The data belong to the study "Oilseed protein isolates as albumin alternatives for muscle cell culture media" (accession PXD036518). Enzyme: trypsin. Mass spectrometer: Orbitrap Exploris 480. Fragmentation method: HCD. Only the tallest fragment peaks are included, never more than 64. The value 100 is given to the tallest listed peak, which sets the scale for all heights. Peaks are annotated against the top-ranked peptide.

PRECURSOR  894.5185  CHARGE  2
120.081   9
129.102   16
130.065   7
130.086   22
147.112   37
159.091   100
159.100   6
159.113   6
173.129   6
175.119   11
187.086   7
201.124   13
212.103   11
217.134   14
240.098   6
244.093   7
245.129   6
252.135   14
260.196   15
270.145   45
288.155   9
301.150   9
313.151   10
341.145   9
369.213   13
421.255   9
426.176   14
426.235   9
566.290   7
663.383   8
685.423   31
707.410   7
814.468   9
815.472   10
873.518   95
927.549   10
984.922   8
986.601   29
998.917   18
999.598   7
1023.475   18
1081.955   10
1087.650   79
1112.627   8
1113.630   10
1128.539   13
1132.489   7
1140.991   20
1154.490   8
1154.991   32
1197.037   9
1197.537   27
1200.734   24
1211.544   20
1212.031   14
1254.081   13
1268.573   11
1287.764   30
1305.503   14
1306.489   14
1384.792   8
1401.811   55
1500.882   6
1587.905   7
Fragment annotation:
y1 175.12
y3 421.26
y5 663.38
y7 873.52
y8 986.60
y9 1087.65
y10 1200.73
y11 1287.76
y12 1401.81
y13 1500.88
y14 1587.91
b2 201.12
b3 288.16
y12-NH3 1384.79
b3-H2O 270.15
b4-H2O 369.21
a2 173.13
SVN internal 301.15
imm(F) 120.08
Peptide matches: {"VTSVNSLTLPILQ(deam)FVR": "firm, 98%"}
Modifications: deamidation on Q13; Formula: C82H138N20O24; Theoretical neutral mass: 1787.0193 Da; Precursor mass error: +1.8 ppm; Cleavages seen: 11 of 15; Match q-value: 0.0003; Observed mass: 1787.022 Da